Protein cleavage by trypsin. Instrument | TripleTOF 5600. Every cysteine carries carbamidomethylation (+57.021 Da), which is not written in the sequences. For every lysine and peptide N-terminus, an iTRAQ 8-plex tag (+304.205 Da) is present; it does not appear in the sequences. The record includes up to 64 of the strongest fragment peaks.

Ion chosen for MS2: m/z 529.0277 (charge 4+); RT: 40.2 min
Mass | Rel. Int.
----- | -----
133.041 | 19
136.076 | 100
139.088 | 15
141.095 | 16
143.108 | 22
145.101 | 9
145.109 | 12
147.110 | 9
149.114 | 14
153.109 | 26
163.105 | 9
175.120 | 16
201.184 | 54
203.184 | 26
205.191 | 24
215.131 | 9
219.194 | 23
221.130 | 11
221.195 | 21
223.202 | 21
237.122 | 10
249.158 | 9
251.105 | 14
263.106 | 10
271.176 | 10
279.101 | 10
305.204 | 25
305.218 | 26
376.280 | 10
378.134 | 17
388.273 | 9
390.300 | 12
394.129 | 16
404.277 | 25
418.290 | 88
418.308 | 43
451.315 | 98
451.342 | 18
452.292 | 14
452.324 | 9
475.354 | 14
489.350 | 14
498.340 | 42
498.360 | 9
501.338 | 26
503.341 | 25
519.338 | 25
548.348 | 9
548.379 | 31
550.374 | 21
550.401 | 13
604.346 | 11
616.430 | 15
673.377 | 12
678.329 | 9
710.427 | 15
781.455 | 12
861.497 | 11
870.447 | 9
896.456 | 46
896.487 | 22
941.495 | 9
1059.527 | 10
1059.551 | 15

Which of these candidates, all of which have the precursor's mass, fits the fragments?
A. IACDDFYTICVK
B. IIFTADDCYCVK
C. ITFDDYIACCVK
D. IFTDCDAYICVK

Candidate C, ITFDDYIACCVK. b and y ions with a match: 3 for A, 3 for B, 9 for C and 4 for D.

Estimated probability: 99%
Matched peaks: 133.041 -> imm. C(cam); 136.076 -> imm. Y; 390.300 -> a1; 418.290 -> b1; 451.315 -> y1; 501.338 -> b2-H2O; 519.338 -> b2; 710.427 -> y3; 781.455 -> b4; 870.447 -> y4; 896.456 -> b5; 941.495 -> y5; 1059.527 -> b6